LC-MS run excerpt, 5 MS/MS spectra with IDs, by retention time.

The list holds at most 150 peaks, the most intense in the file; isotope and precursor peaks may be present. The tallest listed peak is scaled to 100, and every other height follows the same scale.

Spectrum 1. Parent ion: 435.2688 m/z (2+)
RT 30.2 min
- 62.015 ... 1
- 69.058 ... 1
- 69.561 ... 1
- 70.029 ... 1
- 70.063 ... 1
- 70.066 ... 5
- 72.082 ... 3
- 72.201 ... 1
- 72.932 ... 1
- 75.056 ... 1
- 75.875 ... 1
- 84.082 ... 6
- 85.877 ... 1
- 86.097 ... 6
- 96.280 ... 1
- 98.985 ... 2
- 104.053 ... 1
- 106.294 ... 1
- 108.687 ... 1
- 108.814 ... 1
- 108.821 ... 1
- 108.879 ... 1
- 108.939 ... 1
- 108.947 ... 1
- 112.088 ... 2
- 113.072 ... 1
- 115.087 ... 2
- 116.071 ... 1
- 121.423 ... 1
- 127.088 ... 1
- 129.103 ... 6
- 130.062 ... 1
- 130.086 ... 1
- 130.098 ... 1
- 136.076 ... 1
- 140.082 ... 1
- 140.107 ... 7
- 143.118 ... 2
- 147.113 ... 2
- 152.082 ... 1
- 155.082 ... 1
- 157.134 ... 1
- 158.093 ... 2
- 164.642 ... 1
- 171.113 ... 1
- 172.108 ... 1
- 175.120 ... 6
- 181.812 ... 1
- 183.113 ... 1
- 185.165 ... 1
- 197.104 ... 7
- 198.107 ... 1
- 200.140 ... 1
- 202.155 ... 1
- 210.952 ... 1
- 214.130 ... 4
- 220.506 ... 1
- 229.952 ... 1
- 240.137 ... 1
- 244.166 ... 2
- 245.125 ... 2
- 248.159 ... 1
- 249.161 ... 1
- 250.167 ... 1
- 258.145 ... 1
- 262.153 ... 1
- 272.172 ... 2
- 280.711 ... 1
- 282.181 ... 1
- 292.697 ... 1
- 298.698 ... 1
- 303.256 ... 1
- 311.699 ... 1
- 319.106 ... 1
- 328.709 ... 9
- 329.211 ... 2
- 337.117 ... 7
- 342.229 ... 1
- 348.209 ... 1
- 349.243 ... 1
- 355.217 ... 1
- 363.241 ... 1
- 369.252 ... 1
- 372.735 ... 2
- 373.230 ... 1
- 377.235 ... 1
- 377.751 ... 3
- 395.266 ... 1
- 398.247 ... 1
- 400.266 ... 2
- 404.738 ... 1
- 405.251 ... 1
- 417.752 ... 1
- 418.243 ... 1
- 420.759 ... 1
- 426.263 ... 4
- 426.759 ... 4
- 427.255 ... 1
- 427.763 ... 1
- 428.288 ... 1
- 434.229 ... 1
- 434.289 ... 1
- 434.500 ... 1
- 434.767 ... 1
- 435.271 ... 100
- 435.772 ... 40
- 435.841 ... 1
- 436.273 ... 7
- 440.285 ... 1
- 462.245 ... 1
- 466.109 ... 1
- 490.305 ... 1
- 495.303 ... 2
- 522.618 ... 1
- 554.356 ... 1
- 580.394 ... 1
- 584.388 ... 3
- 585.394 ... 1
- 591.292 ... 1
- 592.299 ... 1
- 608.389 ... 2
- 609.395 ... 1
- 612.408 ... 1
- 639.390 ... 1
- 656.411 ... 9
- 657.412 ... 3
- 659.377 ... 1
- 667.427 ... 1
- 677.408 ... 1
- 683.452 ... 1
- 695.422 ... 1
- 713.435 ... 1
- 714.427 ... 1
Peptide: GRPK[Propionyl]LSR (confidence 0.85)
Precursor mass error: -1.4 ppm
Bond coverage: 4 of 6
Source protein: Bifunctional arginine demethylase and lysyl-hydroxylase JMJD6 (JMJD6, Q6NYC1)
Annotated peaks: 70.066 [immonium P] | 86.097 [immonium L/I] | 112.088 [immonium R-NH3] | 158.093 [y1-NH3+] | 175.120 [y1+] | 197.104 [b2-NH3+] | 198.107 [b2-NH3+ isotope] | 214.130 [b2+] | 245.125 [y2-NH3+] | 248.159 [b4++] | 262.153 [y2+] | 282.181 [internal PK[Propionyl]] | 328.709 [y5++] | 329.211 [y5++ isotope] | 395.266 [internal PK[Propionyl]L] | 398.247 [y6-NH3++] | 426.263 [precursor-H2O++] | 426.759 [precursor-NH3++] | 435.271 [precursor++] | 435.772 [precursor++ isotope] | 436.273 [precursor++ 2nd isotope] | 495.303 [b4+] | 580.394 [a5+] | 608.389 [b5+] | 609.395 [b5+ isotope] | 639.390 [y5-NH3+] | 656.411 [y5+] | 657.412 [y5+ isotope] | 667.427 [a6+] | 677.408 [b6-H2O+] | 695.422 [b6+]

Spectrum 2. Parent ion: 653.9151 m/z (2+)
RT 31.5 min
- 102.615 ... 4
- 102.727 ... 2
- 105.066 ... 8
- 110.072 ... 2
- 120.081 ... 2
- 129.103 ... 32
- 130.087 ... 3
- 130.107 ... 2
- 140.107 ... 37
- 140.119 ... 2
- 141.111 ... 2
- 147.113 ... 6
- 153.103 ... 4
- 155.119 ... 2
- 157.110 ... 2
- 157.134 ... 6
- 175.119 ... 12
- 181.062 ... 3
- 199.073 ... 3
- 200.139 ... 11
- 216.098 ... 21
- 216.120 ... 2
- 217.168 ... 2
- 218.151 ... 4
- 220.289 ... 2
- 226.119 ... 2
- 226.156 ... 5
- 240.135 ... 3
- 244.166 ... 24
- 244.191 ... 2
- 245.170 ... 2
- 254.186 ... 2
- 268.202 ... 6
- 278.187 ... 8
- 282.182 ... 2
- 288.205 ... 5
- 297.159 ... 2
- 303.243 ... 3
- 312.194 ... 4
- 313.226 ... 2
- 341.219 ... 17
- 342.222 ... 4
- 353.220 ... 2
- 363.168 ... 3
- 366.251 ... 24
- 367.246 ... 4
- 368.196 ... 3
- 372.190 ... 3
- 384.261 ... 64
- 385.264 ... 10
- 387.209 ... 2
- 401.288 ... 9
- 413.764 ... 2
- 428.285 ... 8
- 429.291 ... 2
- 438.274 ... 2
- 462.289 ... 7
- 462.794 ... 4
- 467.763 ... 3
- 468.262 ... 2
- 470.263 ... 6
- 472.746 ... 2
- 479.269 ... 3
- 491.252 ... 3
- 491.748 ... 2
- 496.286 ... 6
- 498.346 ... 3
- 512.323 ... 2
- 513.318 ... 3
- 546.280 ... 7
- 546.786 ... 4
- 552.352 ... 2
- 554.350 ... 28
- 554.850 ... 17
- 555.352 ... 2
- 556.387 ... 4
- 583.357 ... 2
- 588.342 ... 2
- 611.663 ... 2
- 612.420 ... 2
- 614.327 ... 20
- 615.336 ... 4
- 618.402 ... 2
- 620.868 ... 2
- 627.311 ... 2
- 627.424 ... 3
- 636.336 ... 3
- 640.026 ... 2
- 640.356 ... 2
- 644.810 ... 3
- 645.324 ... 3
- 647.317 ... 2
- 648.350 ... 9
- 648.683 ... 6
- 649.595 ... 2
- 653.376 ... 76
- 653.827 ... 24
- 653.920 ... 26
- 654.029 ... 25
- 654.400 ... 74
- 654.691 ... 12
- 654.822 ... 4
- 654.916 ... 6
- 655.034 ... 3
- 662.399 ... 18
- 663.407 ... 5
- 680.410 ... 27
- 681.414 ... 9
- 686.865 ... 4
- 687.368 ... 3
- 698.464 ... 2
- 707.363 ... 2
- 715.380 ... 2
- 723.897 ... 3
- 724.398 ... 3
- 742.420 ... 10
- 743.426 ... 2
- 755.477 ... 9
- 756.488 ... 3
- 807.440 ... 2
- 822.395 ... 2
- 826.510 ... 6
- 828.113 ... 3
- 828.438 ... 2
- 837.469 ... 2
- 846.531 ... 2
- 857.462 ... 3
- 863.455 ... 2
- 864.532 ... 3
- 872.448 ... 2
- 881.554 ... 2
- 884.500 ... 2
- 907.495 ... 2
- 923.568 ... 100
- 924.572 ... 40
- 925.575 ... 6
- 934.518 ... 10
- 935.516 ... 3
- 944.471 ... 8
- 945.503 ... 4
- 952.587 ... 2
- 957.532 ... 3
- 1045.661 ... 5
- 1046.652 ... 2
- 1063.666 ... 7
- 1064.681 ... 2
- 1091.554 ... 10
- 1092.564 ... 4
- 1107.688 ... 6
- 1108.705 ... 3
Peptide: AKK[Propionyl]PAGAAKK[Propionyl]PK (confidence 0.90)
Precursor mass error: +1.8 ppm
Bond coverage: 11 of 11
Source protein: Histone H1.4 (H1-4, P10412)
Annotated peaks: 129.103 [y1-H2O+] | 130.087 [y1-NH3+] | 130.107 [y1-H2O+ isotope] | 147.113 [y1+] | 200.139 [b2+] | 226.119 [internal PAG] | 226.156 [y2-H2O+] | 244.166 [y2+] | 245.170 [y2+ isotope] | 254.186 [internal K[Propionyl]P-CO] | 282.182 [internal K[Propionyl]P] | 297.159 [internal PAGA] | 313.226 [internal KK[Propionyl]] | 341.219 [y6-NH3++] | 353.220 [internal K[Propionyl]PA] | 366.251 [b3-H2O+] | 368.196 [internal PAGAA] | 384.261 [b3+] | 385.264 [b3+ isotope] | 413.764 [y8++] | 428.285 [y3+] | 429.291 [y3+ isotope] | 462.289 [y9++] | 462.794 [y9++ isotope] | 496.286 [internal PAGAAK] | 552.352 [b5+] | 554.350 [y10++] | 554.850 [y10++ isotope] | 555.352 [y10++ 2nd isotope] | 556.387 [y4+] | 618.402 [y11++] | 627.424 [y5+] | 653.920 [precursor++] | 662.399 [b7-H2O+] | 663.407 [b7-H2O+ isotope] | 680.410 [b7+] | 681.414 [b7+ isotope] | 698.464 [y6+] | 755.477 [y7+] | 826.510 [y8+] | 923.568 [y9+] | 924.572 [y9+ isotope] | 925.575 [y9+ 2nd isotope] | 1045.661 [b10-H2O+] | 1063.666 [b10+] | 1107.688 [y10+]

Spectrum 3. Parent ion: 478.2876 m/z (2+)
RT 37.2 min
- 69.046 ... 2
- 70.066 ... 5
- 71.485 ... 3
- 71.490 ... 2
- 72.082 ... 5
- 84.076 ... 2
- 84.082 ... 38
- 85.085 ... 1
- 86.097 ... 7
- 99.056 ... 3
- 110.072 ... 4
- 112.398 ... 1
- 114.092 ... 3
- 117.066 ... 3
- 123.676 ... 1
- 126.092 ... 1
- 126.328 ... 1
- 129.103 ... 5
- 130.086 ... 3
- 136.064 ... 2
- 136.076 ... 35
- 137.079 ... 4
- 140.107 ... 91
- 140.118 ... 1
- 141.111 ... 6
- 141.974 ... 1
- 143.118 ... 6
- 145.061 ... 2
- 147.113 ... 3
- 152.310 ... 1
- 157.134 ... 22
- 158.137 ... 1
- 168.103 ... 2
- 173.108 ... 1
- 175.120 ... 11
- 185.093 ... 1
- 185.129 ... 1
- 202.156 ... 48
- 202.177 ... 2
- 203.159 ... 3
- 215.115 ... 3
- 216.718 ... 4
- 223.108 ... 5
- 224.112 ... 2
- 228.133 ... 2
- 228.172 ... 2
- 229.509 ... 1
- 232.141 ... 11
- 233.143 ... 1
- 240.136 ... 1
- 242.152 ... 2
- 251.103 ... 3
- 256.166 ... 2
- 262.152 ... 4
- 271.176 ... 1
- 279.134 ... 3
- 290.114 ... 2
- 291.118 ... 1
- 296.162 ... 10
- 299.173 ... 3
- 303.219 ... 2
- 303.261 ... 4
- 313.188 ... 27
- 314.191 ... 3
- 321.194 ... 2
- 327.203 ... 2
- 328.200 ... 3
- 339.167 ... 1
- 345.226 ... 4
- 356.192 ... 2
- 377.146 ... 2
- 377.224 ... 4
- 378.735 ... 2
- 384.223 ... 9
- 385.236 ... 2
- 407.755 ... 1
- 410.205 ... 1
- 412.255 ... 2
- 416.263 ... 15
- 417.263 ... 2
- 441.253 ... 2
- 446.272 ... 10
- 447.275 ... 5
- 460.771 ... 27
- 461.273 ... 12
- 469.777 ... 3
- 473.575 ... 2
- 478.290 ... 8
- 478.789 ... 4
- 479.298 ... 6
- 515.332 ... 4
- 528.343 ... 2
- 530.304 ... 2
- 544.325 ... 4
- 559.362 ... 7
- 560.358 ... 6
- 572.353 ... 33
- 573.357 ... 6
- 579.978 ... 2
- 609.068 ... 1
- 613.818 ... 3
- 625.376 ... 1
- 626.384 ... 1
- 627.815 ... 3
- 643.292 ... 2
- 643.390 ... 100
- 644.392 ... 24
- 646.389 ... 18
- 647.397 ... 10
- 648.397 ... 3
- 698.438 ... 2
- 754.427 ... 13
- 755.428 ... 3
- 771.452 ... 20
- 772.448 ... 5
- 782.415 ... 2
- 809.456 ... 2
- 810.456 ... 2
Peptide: K[Propionyl]QAGVAIGR (confidence 0.85)
Precursor mass error: -0.4 ppm
Bond coverage: 8 of 8
Source protein: PHD finger-like domain-containing protein 5A (PHF5A, Q7RTV0)
Annotated peaks: 72.082 [immonium V] | 86.097 [immonium L/I] | 157.134 [a1+] | 158.137 [a1+ isotope] | 175.120 [y1+] | 185.129 [internal AI] | 215.115 [y2-NH3+] | 228.133 [internal AGV] | 232.141 [y2+] | 233.143 [y2+ isotope] | 242.152 [internal AIG] | 296.162 [b2-NH3+] | 299.173 [internal AGVA] | 313.188 [b2+] | 314.191 [b2+ isotope] | 328.200 [y3-NH3+] | 345.226 [y3+] | 356.192 [internal QAGV] | 384.223 [b3+] | 416.263 [y4+] | 417.263 [y4+ isotope] | 469.777 [precursor-NH3++] | 478.290 [precursor++] | 478.789 [precursor++ isotope] | 515.332 [y5+] | 572.353 [y6+] | 573.357 [y6+ isotope] | 643.390 [y7+] | 644.392 [y7+ isotope] | 754.427 [y8-NH3+] | 755.428 [y8-NH3+ isotope] | 771.452 [y8+]

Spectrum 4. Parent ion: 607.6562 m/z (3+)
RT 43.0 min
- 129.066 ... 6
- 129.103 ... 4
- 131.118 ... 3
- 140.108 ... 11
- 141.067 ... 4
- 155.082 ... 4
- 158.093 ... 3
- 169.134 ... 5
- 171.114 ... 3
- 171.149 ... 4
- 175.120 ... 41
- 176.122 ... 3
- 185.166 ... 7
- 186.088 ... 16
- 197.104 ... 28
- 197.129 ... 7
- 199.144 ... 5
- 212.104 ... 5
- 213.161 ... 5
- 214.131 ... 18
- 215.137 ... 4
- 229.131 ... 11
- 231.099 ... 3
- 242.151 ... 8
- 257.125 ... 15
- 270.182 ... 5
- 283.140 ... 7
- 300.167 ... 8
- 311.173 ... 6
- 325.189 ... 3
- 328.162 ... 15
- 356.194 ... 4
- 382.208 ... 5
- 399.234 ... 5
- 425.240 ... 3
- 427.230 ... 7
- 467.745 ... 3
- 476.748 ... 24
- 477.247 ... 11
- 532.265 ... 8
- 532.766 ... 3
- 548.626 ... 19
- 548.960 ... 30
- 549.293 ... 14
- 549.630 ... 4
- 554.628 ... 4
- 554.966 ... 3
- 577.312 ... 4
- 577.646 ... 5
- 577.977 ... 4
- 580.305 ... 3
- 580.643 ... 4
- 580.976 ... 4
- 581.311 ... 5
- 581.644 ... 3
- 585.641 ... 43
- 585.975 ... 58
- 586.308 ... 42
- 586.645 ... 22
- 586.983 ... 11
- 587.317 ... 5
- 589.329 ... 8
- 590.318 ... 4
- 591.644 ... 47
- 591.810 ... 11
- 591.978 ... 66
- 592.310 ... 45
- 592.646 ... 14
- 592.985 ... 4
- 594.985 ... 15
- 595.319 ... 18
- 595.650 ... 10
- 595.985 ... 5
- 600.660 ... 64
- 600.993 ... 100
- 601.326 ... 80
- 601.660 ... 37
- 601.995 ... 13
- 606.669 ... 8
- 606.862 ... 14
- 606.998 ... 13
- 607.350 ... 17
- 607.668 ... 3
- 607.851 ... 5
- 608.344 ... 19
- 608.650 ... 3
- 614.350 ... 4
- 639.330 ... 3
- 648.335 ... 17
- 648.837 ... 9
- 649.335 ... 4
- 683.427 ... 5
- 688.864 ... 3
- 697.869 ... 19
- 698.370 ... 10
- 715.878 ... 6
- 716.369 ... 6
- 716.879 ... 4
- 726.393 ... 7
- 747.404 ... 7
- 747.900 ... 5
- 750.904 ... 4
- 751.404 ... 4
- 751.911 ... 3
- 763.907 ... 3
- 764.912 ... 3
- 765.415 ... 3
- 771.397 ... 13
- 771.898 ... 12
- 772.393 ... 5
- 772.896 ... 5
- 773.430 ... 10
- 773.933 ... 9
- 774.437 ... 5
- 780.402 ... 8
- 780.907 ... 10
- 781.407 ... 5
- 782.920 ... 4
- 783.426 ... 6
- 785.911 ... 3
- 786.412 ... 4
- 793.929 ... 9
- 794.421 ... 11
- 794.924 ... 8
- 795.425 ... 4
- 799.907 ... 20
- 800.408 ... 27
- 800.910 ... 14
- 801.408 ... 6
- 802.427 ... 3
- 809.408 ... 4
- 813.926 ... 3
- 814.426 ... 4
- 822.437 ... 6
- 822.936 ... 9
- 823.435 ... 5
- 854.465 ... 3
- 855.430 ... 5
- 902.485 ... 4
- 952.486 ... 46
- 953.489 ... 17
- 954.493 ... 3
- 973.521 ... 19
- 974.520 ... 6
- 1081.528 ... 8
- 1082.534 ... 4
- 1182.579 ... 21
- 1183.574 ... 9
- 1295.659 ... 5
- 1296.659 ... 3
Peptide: AGGAAVVITEPEHTK[Propionyl]ER (confidence 0.90)
Precursor mass error: +2.2 ppm
Bond coverage: 13 of 16
Source protein: Protein RCC2 (RCC2, Q9P258)
Annotated peaks: 129.066 [b2+] | 158.093 [a3+] | 175.120 [y1+] | 176.122 [y1+ isotope] | 186.088 [b3+] | 229.131 [a4+] | 242.151 [internal AAV] | 257.125 [b4+] | 270.182 [internal AVV] | 300.167 [a5+] | 328.162 [b5+] | 399.234 [a6+] | 427.230 [b6+] | 467.745 [y7-H2O++] | 476.748 [y7++] | 477.247 [y7++ isotope] | 532.265 [y8-H2O++] | 532.766 [y8-H2O++ isotope] | 589.329 [y4+] | 639.330 [y10-H2O++] | 648.335 [y10++] | 648.837 [y10++ isotope] | 649.335 [internal PEHTK[Propionyl]] | 688.864 [y11-H2O++] | 697.869 [y11++] | 698.370 [y11++ isotope] | 726.393 [y5+] | 747.404 [y12++] | 747.900 [y12++ isotope] | 782.920 [y13++] | 783.426 [y13++ isotope] | 855.430 [y6+] | 952.486 [y7+] | 953.489 [y7+ isotope] | 954.493 [y7+ 2nd isotope] | 1081.528 [y8+] | 1082.534 [y8+ isotope] | 1182.579 [y9+] | 1183.574 [y9+ isotope] | 1295.659 [y10+] | 1296.659 [y10+ isotope]

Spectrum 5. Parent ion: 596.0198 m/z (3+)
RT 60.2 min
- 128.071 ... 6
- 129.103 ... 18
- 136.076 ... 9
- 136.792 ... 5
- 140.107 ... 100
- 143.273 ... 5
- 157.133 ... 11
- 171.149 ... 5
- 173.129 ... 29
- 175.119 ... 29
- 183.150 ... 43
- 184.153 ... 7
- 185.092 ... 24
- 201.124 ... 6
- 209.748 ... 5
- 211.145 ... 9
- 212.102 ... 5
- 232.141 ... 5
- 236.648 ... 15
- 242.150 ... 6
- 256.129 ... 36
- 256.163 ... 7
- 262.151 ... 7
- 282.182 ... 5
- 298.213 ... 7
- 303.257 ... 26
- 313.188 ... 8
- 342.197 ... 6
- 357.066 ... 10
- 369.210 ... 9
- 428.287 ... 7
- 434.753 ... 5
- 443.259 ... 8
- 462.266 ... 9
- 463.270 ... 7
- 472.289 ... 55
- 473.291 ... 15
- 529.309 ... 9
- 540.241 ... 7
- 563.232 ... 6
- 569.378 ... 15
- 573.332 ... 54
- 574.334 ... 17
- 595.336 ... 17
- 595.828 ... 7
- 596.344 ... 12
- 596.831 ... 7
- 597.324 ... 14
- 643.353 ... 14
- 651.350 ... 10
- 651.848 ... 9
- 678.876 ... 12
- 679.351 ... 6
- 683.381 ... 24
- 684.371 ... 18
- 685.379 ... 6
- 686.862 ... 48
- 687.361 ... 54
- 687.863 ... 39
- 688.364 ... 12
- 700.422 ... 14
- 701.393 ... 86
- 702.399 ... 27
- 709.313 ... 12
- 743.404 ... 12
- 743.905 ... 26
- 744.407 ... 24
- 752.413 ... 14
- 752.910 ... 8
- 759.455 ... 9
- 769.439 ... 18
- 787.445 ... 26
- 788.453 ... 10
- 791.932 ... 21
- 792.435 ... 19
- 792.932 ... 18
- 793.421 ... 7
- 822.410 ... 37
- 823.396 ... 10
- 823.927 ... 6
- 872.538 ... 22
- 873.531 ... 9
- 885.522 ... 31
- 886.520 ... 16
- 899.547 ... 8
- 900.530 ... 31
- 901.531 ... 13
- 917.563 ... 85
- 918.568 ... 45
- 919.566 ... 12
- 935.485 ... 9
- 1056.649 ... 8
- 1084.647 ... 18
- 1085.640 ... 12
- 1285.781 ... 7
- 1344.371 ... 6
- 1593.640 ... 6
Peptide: LRSVLMSLK[Propionyl]QTPLSR as its M+1 isotope (confidence 0.90)
Bond coverage: 9 of 14
Source protein: Clathrin light chain B (CLTB, P09497)
Annotated peaks: 175.119 [y1+] | 236.648 [y4++] | 262.151 [y2+] | 342.197 [b6-NH3++] | 434.753 [y7-NH3++] | 443.259 [y7++] | 472.289 [y4+] | 473.291 [y4+ isotope] | 569.378 [b5+] | 573.332 [y5+] | 574.334 [y5+ isotope] | 683.381 [b6-NH3+] | 684.371 [y6-NH3+] | 685.379 [y6-NH3+ isotope] | 700.422 [b6+] | 701.393 [y6+] | 702.399 [y6+ isotope] | 759.455 [a7+] | 769.439 [b7-H2O+] | 787.445 [b7+] | 788.453 [b7+ isotope] | 872.538 [a8+] | 885.522 [y7+] | 886.520 [y7+ isotope] | 900.530 [b8+] | 901.531 [b8+ isotope] | 1084.647 [b9+]

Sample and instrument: Sample origin: Homo sapiens. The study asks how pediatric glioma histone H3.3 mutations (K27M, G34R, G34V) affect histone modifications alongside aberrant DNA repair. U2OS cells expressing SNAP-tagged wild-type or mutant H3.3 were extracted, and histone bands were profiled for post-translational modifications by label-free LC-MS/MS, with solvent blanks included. Sample conditions: strain: U2OS; material: cells (histone gel bands from total extract). Proteins were digested with trypsin. Spectra were acquired by HCD fragmentation; the instrument was Q Exactive HF.